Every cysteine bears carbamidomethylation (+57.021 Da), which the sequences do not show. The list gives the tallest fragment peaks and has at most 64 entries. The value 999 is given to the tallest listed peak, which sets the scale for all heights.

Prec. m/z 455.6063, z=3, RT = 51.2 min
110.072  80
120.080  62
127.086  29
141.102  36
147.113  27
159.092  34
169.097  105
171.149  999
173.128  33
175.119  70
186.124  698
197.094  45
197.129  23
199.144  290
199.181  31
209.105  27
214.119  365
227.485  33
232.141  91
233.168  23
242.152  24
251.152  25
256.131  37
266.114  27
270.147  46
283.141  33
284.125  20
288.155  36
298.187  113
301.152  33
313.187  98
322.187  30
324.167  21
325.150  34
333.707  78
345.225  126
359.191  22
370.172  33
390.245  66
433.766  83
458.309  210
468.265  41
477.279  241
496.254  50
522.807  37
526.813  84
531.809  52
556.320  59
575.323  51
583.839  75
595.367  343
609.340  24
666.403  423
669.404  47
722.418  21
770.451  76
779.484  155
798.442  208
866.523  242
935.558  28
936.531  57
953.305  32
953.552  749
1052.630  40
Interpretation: VVNVSSLAHLLGR [99%]
Mods: none
Chemical formula: C60H105N19O17
Calculated mass: 1363.7936 Da
Precursor error: +2.6 ppm
Intensity explained: 83%
Cleavages seen: 11 of 12
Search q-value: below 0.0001
Protein match: NADP-retinol dehydrogenase (RDH11, A0AAA9T8I6)
Residues whose order the peaks leave open: none
What each peak is:
171.149 a2+
953.552 y9+
186.124 int(VN-CO)
666.403 y6+
214.119 int(VN)
595.367 y5+
199.144 b2+
866.523 y8+
477.279 y9++
458.309 y4+
779.484 y7+
345.225 y3+
298.187 y5++
313.187 b3+
232.141 y2+
526.813 y10++
433.766 y8++
110.072 imm. H
333.707 y6++
770.451 b8+
583.839 y11++
175.119 y1+
390.245 y7++
936.531 y9-NH3+
575.323 y11-NH3++
270.147 int(SSL-H2O)
1052.630 y10+
288.155 int(SSL)
283.141 int(NVS-H2O)
301.152 int(NVS)
322.187 int(LAH)
935.558 y9-H2O+
209.105 int(AH)
251.152 int(HL)
359.191 int(SSLA)

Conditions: The origin of the sample is Bos taurus. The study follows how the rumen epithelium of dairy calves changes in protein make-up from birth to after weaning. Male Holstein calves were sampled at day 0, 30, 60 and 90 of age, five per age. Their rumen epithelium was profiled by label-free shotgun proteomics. Recorded for this sample: strain: Holstein; material: rumen epithelium. Digestion enzyme: trypsin. The peptide ions were fragmented by HCD; the mass spectrometer was Q Exactive HF.